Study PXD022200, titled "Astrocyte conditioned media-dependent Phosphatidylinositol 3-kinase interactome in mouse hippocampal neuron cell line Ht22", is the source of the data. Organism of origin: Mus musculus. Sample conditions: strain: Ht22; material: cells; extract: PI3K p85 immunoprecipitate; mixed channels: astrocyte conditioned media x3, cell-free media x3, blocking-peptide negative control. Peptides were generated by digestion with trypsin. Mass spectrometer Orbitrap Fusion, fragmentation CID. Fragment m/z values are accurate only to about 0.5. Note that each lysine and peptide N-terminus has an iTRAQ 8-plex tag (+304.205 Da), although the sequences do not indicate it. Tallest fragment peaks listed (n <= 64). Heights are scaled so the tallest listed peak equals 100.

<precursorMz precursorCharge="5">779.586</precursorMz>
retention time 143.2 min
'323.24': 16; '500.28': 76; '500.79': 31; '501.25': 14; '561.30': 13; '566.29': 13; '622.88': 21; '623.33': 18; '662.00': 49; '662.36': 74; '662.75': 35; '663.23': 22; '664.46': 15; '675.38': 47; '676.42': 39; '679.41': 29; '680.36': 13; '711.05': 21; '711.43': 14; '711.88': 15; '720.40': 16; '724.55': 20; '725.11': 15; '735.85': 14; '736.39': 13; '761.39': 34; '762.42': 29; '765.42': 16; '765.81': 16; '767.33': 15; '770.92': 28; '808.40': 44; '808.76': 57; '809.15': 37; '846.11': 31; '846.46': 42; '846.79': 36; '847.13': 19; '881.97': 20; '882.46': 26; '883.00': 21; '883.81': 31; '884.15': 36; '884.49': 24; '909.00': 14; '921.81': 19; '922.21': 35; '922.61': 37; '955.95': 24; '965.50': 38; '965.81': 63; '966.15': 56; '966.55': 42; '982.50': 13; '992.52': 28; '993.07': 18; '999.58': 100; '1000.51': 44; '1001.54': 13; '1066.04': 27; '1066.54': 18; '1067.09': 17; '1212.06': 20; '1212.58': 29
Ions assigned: none made
Assignment: unassigned
Observed mass: 3892.894 Da